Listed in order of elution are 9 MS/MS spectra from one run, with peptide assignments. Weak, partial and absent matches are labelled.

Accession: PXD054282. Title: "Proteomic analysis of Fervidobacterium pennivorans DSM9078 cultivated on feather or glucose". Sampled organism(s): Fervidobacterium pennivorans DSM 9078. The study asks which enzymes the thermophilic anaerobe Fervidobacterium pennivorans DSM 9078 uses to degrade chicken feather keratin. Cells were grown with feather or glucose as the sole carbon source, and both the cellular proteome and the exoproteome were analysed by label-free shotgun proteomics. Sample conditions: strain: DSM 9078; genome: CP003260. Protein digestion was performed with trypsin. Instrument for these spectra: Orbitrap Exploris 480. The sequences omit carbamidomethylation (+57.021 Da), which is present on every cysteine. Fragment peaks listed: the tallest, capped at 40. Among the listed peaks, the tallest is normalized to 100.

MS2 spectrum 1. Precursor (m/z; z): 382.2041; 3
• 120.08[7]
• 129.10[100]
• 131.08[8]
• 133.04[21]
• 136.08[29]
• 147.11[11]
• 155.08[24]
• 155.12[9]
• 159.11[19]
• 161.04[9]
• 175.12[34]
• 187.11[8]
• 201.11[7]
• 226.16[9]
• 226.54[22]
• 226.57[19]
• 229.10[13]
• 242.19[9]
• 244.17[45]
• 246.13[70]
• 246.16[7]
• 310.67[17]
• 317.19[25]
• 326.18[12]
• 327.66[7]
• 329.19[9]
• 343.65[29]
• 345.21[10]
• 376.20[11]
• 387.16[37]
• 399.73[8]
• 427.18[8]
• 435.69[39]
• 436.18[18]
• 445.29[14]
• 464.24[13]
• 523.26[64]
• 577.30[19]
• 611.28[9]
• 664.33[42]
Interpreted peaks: y1 +R at 175.12, y2 +A at 246.16, y3 +A at 317.19, y4 +K at 445.29, y7-H2O++ at 399.73, y8-H2O++ at 464.24, parent-H2O+++ at 376.20
Likeliest peptide: QAEEELKAAR - 90%
Elemental formula: C47H81N15O18
Stretches of unproven order: Q1-L6

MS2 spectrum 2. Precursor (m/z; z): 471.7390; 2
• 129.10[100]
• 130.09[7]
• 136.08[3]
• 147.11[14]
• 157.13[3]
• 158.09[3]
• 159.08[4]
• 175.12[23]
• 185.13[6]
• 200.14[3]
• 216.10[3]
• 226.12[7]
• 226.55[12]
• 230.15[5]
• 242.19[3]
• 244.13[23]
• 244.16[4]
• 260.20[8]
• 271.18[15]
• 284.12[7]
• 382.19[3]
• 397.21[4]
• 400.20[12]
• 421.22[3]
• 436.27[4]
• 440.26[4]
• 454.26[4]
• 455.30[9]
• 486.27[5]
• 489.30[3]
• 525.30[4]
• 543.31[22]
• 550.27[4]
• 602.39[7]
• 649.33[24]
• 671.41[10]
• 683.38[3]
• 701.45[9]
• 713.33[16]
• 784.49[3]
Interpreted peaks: y1 +R at 175.12, y3 +VM(+15.99) at 421.22, y4 +E at 550.27, y5 +Y at 713.33, b2 +TK at 230.15, y1-NH3 at 158.09, y4-CH4SO at 486.27, y5-CH4SO at 649.33, imm Y at 136.08
Likeliest peptide: TKYEVM(+15.99)R - 90%
Elemental formula: C40H67N11O13S
Stretches of unproven order: T1-K2, V5-M6
Further peaks fit a co-eluting peptide: ASIKPGEIK/2 at m/z 471.78, with y1 at 147.11, b2 at 159.08, y2 at 260.20, y5 at 543.31, y6 at 671.41, b7 at 683.38, y7 at 784.49

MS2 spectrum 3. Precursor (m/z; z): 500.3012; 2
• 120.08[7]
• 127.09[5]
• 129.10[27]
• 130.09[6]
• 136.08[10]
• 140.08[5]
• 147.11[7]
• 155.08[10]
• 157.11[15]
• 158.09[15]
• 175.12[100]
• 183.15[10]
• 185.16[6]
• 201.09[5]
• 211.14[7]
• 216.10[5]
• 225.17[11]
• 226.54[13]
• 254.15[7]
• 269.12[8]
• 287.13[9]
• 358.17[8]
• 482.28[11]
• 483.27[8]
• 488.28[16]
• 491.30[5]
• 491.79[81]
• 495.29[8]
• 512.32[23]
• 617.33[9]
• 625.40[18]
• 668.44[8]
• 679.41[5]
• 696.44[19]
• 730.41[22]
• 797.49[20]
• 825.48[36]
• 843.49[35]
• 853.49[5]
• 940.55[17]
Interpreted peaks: y1 +R at 175.12, y4 +IAE at 488.28, y5 +E at 617.33, y6 +I at 730.41, y7 +L at 843.49, b4 at 512.32, b5 +I at 625.40, b6 +A at 696.44, b7 +E at 825.48, y1-H2O at 157.11, y1-NH3 at 158.09, y2-NH3 at 287.13, y3-NH3 at 358.17, b4-NH3 at 495.29, b6-NH3 at 679.41, a6 at 668.44, a7 at 797.49, parent-H2O++ at 491.30, parent-NH3++ at 491.79, int(AE) at 201.09
Likeliest peptide: RLIEIAER - 99%
Elemental formula: C43H78N14O13
Stretches of unproven order: none

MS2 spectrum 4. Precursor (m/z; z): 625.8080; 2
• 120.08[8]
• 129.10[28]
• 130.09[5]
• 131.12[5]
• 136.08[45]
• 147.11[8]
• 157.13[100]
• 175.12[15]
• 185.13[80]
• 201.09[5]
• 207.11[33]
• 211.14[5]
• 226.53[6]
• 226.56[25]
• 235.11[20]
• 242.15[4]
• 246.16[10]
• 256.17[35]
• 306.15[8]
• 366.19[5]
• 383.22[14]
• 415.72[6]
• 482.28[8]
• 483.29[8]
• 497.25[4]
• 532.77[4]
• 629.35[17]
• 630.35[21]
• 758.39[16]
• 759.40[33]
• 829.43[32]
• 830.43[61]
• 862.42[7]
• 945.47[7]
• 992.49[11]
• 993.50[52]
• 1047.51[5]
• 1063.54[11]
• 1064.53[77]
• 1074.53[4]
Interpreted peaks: y1 +K at 147.11, y7 at 862.42, b2 +LQ at 242.15, y1-H2O at 129.10, y1-NH3 at 130.09, y8-CH4SO at 945.47
Likeliest peptide: LQM(+15.99)WAEISEK - 90%
Elemental formula: C55H87N13O18S
Stretches of unproven order: L1-Q2, W4-E9

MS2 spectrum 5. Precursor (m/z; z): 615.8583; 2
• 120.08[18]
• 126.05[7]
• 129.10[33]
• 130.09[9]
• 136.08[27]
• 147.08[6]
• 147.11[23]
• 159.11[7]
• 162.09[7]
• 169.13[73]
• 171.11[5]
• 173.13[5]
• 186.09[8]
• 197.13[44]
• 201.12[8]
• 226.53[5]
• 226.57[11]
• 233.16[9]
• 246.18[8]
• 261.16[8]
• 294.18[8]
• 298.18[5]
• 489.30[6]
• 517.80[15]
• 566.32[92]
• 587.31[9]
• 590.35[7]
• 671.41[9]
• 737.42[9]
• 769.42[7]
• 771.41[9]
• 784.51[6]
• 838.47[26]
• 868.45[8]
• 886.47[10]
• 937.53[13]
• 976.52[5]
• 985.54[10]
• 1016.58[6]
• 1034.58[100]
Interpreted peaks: y1 +K at 147.11, y2 +V at 246.18, y5 +GSV at 489.30, y6 +T at 590.35, y7 +F at 737.42, y8 +T at 838.47, y9 +V at 937.53, y10 +P at 1034.58, y10++ at 517.80, y11++ +P at 566.32, b2 +VP at 197.13, b3 +P at 294.18, b9 at 886.47, b10 +V at 985.54, y1-H2O at 129.10, y1-NH3 at 130.09, y10-H2O at 1016.58, b9-H2O at 868.45, a2 at 169.13, int(VT-CO) at 173.13, int(VT) at 201.12, int(PVT) at 298.18, imm F at 120.08
Likeliest peptide: VPPVTFTGSVVK - 99%
Elemental formula: C58H95N13O16
Stretches of unproven order: G8-S9

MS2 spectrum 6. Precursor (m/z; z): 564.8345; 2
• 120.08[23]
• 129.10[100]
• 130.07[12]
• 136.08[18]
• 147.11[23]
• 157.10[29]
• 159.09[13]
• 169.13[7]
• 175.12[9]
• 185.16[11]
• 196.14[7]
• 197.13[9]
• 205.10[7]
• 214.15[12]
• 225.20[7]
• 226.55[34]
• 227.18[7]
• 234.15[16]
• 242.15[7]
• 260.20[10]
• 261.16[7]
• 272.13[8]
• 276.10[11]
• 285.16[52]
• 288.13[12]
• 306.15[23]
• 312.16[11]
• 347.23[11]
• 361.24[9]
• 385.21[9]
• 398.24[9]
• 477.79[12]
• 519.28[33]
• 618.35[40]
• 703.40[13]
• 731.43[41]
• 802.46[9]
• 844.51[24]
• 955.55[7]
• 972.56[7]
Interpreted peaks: y1 +K at 147.11, y2 +S at 234.15, y3 +L at 347.23, y5 +GD at 519.28, y6 +V at 618.35, y7 +I at 731.43, y8 +I at 844.51, y9 +Q at 972.56, b2 +GV at 157.10, b3 +Q at 285.16, b4 +I at 398.24, y9-NH3 at 955.55, y9-H2O++ at 477.79, a2 at 129.10, int(QI-CO) at 214.15, int(II) at 227.18, int(QI) at 242.15, int(VGD) at 272.13, int(IVGD) at 385.21
Likeliest peptide: GVQIIVGDLSK - 99%
Elemental formula: C50H89N13O16
Stretches of unproven order: G1-V2, G7-D8

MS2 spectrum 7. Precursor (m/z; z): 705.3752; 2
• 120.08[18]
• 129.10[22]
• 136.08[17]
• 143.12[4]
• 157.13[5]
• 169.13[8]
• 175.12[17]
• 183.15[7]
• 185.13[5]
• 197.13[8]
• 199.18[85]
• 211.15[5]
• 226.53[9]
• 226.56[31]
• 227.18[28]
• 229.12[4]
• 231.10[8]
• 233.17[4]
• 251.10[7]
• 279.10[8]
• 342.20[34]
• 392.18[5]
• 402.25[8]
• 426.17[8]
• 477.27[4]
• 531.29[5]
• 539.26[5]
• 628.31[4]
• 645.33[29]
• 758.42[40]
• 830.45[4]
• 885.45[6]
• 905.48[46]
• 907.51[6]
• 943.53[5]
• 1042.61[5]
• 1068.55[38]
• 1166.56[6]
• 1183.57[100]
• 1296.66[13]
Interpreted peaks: y1 +R at 175.12, y3 +NL at 402.25, y4 +E at 531.29, y5 +N at 645.33, y6 +I at 758.42, y7 +F at 905.48, y8 +Y at 1068.55, y9 +D at 1183.57, y10 +I at 1296.66, b2 +II at 227.18, b3 +D at 342.20, y5-NH3 at 628.31, y9-NH3 at 1166.56, a2 at 199.18, int(ID) at 229.12, int(DY-CO) at 251.10, int(DY) at 279.10, int(IDY) at 392.18, int(DYF) at 426.17, imm F at 120.08, imm Y at 136.08
Likeliest peptide: IIDYFINENLR - 99%
Elemental formula: C65H100N16O19
Stretches of unproven order: N9-L10

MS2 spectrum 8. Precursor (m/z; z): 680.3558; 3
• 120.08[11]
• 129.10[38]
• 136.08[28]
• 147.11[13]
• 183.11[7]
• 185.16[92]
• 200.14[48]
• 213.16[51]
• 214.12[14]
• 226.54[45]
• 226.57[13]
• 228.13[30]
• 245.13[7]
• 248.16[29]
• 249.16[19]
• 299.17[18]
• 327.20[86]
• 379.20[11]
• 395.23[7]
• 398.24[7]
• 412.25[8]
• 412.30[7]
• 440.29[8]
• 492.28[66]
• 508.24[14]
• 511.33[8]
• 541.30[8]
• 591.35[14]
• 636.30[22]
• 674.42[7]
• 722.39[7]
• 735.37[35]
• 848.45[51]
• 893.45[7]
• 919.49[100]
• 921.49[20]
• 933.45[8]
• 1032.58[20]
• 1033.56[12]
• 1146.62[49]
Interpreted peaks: y1 +K at 147.11, y2 +T at 248.16, y3 +F at 395.23, y4 +P at 492.28, y5 +V at 591.35, y6 +M at 722.39, y8 +GN at 893.45, b6 at 674.42, b10 at 1146.62, y1-H2O at 129.10, imm F at 120.08, imm Y at 136.08
Likeliest peptide: IKVGIYIDDEGNMVPFTK - 90%
Elemental formula: C93H147N21O28S
Stretches of unproven order: I1-Y6, I7-E10, G11-N12
Further peaks fit a co-eluting peptide: LVNIALVQEMTK/2 at m/z 679.89, with b2 at 213.16, b3 at 327.20, y3 at 379.20, b4 at 440.29, y4 at 508.24, y5 at 636.30, y6 at 735.37, y7 at 848.45, y8 at 919.49, y9 at 1032.58

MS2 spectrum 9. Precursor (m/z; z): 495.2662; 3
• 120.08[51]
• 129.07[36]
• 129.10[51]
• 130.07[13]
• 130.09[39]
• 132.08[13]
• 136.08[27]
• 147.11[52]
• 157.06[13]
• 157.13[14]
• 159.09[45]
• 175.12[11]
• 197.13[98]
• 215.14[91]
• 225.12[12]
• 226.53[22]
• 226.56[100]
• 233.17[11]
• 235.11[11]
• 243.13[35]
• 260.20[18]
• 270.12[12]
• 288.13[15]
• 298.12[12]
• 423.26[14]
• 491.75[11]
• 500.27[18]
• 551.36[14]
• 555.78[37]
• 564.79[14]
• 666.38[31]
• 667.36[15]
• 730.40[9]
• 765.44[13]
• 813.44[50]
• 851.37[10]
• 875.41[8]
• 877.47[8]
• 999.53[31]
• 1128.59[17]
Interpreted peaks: y1 +K at 147.11, y2 +L at 260.20, y3 +Y at 423.26, y4 +K at 551.36, y5 +D at 666.38, y6 +F at 813.44, y7 +W at 999.53, y7++ at 500.27, y8++ +E at 564.79, b2 +EI at 243.13, y1-H2O at 129.10, y1-NH3 at 130.09, y7-NH3++ at 491.75, y8-H2O++ at 555.78, b2-H2O at 225.12, a2 at 215.14, imm F at 120.08, imm Y at 136.08, imm W at 159.09
Likeliest peptide: EIIEWFDKYLK - 50% or EILEWFDKYLK - 50%
Mass alone cannot separate the I and L versions.